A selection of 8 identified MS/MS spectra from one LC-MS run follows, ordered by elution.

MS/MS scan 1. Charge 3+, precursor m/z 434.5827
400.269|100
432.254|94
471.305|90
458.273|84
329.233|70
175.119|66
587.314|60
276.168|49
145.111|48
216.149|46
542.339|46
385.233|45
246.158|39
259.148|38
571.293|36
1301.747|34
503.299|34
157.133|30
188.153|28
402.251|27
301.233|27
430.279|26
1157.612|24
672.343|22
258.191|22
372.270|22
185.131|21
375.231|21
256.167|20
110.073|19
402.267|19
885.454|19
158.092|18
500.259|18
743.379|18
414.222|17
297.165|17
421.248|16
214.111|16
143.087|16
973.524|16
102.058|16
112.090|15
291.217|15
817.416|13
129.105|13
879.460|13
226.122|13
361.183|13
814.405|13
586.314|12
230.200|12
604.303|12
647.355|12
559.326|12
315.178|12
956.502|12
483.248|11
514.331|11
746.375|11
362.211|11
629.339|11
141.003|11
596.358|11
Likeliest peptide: (itraq4)-ALAAAATADARR
Reliability: 99%
Modifications: an iTRAQ 4-plex tag on the N-terminus | Explained intensity: 53% | Protein's organism: Acidithiobacillus ferrooxidans
Assigned peaks: {"b(3)": 400.269, "b(4)": 471.305, "b(2)": 329.233, "y(1)": 175.119, "whole tag": 145.111, "b(1)": 216.149, "b(5)": 542.339, "y(3)-NH3": 385.233, "y(4)^2": 259.148, "y(5)-NH3": 571.293, "p": 1301.747, "internal LA-CO": 157.133, "a(1)": 188.153, "y(3)": 402.251, "a(2)": 301.233, "y(6)-NH3": 672.343, "a(3)": 372.270, "internal LA": 185.131, "internal LAA": 256.167, "y(9)-NH3": 885.454, "y(1)-NH3": 158.092, "y(4)-NH3": 500.259, "y(7)-NH3": 743.379, "y(10)": 973.524, "y(8)-NH3": 814.405, "y(10)-NH3": 956.502}

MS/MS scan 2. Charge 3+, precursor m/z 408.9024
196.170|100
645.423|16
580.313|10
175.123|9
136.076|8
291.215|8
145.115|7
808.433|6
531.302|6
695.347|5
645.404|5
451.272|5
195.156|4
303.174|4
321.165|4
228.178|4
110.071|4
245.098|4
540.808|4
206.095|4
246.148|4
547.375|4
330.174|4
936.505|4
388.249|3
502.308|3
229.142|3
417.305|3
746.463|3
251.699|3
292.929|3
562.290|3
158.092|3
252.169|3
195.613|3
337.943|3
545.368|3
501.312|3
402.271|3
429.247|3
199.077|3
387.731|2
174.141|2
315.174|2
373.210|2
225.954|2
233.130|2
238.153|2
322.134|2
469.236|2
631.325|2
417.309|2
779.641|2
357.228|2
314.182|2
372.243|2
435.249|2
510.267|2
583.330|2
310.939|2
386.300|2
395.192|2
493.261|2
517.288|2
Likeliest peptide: (itraq4)-K(itraq4)IDEIYR
Reliability: 99%
Modifications: an iTRAQ 4-plex tag on the N-terminus and an iTRAQ 4-plex tag on K1 | Explained intensity: 24%
Assigned peaks: {"b(3)": 645.423, "y(4)": 580.313, "y(1)": 175.123, "imm. Y": 136.076, "y(6)": 808.433, "y(5)": 695.347, "y(3)": 451.272, "y(2)-NH3": 321.165, "b(1)": 417.305, "y(4)-H2O": 562.290, "y(1)-NH3": 158.092, "b(4)^2": 387.731, "b(6)-NH3^2": 517.288}

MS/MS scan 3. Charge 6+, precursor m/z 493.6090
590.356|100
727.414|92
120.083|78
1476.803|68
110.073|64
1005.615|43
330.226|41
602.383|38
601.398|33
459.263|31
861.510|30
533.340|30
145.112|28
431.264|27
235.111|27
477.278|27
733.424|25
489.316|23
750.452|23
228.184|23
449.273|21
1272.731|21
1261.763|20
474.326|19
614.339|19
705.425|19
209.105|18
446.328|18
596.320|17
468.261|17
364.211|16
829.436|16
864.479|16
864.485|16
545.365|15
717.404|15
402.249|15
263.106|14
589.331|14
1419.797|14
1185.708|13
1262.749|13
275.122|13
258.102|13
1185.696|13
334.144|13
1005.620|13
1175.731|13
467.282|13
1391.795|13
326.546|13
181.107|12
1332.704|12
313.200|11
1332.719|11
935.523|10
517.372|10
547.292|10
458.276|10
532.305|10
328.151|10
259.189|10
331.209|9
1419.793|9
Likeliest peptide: (itraq4)-GK(itraq4)AGMK(itraq4)PTSEGVADFLAHHGK(itraq4)EL
Reliability: 99%
Modifications: an iTRAQ 4-plex tag on the N-terminus, an iTRAQ 4-plex tag on K2, an iTRAQ 4-plex tag on K6 and an iTRAQ 4-plex tag on K21 | Explained intensity: 58%
Assigned peaks: {"y(4)": 590.356, "y(5)": 727.414, "imm. F": 120.083, "b(11)": 1476.803, "imm. H": 110.073, "internal GK(itraq4)": 330.226, "b(4)": 602.383, "y(7)-H2O^2": 459.263, "y(3)": 533.340, "b(5)": 733.424, "b(9)-H2O": 1272.731, "b(2)": 474.326, "a(5)": 705.425, "a(2)": 446.328, "y(7)^2": 468.261, "y(5)^2": 364.211, "y(6)": 864.479, "b(3)": 545.365, "internal K(itraq4)E": 402.249, "y(9)-H2O^2": 589.331, "b(10)": 1419.797, "b(8)-H2O": 1185.708, "internal HH": 275.122, "b(6)": 1005.620, "internal HGK(itraq4)": 467.282, "a(10)": 1391.795, "y(7)": 935.523, "a(3)": 517.372, "internal K(itraq4)AGM": 532.305}

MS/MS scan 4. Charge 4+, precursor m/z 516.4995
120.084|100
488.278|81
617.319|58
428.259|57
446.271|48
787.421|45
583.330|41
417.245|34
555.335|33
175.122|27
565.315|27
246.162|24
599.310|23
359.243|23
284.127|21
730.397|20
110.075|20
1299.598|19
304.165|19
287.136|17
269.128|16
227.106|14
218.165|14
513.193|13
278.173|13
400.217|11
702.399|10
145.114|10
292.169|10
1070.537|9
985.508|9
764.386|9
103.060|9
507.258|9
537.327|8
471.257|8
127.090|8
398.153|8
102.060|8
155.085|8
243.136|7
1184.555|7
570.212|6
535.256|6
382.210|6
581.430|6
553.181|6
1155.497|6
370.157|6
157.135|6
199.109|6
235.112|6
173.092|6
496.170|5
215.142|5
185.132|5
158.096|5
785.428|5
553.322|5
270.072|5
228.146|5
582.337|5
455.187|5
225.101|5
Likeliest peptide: (itraq4)-TISHFGPEGNDFEALER
Reliability: 99%
Modifications: an iTRAQ 4-plex tag on the N-terminus | Explained intensity: 64%
Assigned peaks: {"y(4)": 488.278, "y(5)": 617.319, "b(3)-H2O": 428.259, "b(3)": 446.271, "b(6)": 787.421, "b(4)": 583.330, "y(3)": 417.245, "a(4)": 555.335, "y(1)": 175.122, "b(4)-H2O": 565.315, "b(1)": 246.162, "y(5)-H2O": 599.310, "b(2)": 359.243, "b(5)": 730.397, "b(11)": 1299.598, "y(2)": 304.165, "y(2)-NH3": 287.136, "a(1)": 218.165, "internal PEGND": 513.193, "y(3)-NH3": 400.217, "a(5)": 702.399, "b(4)^2": 292.169, "b(9)": 1070.537, "y(6)": 764.386, "b(8)^2": 507.258, "y(4)-NH3": 471.257}

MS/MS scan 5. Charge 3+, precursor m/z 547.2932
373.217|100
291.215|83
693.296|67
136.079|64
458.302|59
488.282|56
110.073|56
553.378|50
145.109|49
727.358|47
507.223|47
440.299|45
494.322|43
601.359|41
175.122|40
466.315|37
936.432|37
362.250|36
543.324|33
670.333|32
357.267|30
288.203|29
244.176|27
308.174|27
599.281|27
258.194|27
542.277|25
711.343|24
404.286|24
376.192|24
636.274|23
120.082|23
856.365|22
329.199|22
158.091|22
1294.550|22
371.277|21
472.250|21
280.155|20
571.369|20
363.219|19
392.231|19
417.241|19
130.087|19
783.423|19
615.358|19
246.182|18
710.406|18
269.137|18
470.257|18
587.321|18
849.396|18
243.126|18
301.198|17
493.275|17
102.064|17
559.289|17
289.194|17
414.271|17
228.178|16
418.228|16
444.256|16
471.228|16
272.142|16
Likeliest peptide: (itraq4)-VLHPLSFVDDPTR
Reliability: 99%
Modifications: an iTRAQ 4-plex tag on the N-terminus | Explained intensity: 26% | Protein's organism: Acidithiobacillus ferrooxidans
Assigned peaks: {"y(3)": 373.217, "imm. H": 110.073, "whole tag": 145.109, "b(3)": 494.322, "y(1)": 175.122, "a(3)": 466.315, "y(8)": 936.432, "b(2)": 357.267, "b(1)": 244.176, "imm. F": 120.082, "y(1)-NH3": 158.091, "y(7)": 849.396, "y(4)-NH3": 471.228}

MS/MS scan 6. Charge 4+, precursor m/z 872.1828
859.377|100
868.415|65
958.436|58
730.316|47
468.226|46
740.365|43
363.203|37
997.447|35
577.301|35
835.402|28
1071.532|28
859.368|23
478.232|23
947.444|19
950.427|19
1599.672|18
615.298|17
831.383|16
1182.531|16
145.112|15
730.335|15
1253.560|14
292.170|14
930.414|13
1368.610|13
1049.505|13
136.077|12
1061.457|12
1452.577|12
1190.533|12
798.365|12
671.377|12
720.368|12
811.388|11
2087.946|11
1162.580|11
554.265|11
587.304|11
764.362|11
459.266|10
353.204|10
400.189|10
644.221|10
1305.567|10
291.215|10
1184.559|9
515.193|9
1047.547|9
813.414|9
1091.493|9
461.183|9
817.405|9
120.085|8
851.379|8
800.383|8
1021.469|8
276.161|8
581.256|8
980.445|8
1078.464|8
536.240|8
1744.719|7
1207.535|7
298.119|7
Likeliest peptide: (itraq4)-AHDFDEVILVDAK(itraq4)NFDDAGQEGAYVDSTR
Reliability: 90%
Modifications: an iTRAQ 4-plex tag on the N-terminus and an iTRAQ 4-plex tag on K13 | Explained intensity: 51% | Protein's organism: Acidithiobacillus ferrooxidans
Assigned peaks: {"y(8)": 868.415, "b(7)": 958.436, "b(3)": 468.226, "y(6)": 740.365, "y(3)": 363.203, "y(9)": 997.447, "y(5)": 577.301, "b(8)": 1071.532, "b(6)": 859.368, "y(4)": 478.232, "b(4)": 615.298, "y(11)": 1182.531, "b(5)": 730.335, "y(12)": 1253.560, "y(13)": 1368.610, "imm. Y": 136.077, "y(7)": 811.388, "y(18)": 2087.946, "y(10)-H2O^2": 554.265, "a(4)": 587.304, "internal DAK(itraq4)": 459.266, "b(2)": 353.204, "y(8)-NH3": 851.379, "y(2)": 276.161, "y(9)-NH3": 980.445, "y(16)": 1744.719}

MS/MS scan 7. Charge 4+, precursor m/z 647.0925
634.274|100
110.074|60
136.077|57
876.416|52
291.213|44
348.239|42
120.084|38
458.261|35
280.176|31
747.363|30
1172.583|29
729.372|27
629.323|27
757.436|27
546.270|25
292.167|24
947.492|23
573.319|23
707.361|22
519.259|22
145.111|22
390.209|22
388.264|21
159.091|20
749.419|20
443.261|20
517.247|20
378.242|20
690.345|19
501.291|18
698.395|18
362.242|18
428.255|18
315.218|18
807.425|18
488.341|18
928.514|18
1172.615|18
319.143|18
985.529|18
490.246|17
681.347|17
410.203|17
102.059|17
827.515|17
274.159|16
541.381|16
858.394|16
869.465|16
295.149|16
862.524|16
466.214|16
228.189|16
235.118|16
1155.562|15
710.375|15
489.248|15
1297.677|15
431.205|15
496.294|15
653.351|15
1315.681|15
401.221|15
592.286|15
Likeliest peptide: (itraq4)-SSAEDIELALDAAHAAK(itraq4)DAWGR
Reliability: 90%
Modifications: an iTRAQ 4-plex tag on the N-terminus and an iTRAQ 4-plex tag on K17 | Explained intensity: 23% | Protein's organism: Acidithiobacillus ferrooxidans
Assigned peaks: {"b(5)": 634.274, "imm. H": 110.074, "b(7)": 876.416, "b(6)": 747.363, "b(4)": 519.259, "b(3)": 390.209, "imm. W": 159.091, "b(7)-H2O": 858.394, "y(4)": 489.248, "y(11)": 1297.677}

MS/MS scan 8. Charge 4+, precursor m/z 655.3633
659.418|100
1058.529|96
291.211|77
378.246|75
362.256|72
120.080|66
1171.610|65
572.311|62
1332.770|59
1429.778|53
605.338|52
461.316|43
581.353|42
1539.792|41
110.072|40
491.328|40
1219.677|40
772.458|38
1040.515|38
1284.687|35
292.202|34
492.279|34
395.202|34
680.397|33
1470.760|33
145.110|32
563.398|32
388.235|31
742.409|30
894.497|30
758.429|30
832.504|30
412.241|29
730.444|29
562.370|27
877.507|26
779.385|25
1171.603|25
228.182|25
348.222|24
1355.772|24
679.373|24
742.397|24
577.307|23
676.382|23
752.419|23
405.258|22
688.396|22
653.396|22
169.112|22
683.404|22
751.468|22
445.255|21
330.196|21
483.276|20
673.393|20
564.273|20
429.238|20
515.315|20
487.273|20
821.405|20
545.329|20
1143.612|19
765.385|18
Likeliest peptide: (itraq4)-SYPIHTGTGILADSALFAPALSK(itraq4)
Reliability: 99%
Modifications: an iTRAQ 4-plex tag on the N-terminus and an iTRAQ 4-plex tag on K23 | Explained intensity: 42% | Protein's organism: Acidithiobacillus ferrooxidans
Assigned peaks: {"y(5)": 659.418, "b(9)": 1058.529, "y(1)": 291.211, "y(2)": 378.246, "imm. F": 120.080, "b(10)": 1171.610, "b(4)": 605.338, "b(14)-H2O": 1539.792, "imm. H": 110.072, "y(3)": 491.328, "b(9)-H2O": 1040.515, "b(11)": 1284.687, "b(2)": 395.202, "b(13)": 1470.760, "y(6)": 730.444, "y(4)": 562.370, "y(7)": 877.507, "b(5)": 742.397, "b(10)-H2O^2": 577.307, "y(4)-NH3": 545.329}

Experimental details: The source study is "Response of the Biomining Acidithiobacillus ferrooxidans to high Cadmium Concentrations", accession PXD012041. Biological source: Acidithiobacillus ferrooxidans ATCC 53993. Sample conditions: strain: ATCC 53993; material: cells; itraq mix: control (114), adapted to 100 mM CdSO4 (115), 60 min shock in 75 mM CdSO4 (116). The protease here was trypsin. Tandem mass spectra were obtained on TripleTOF 5600.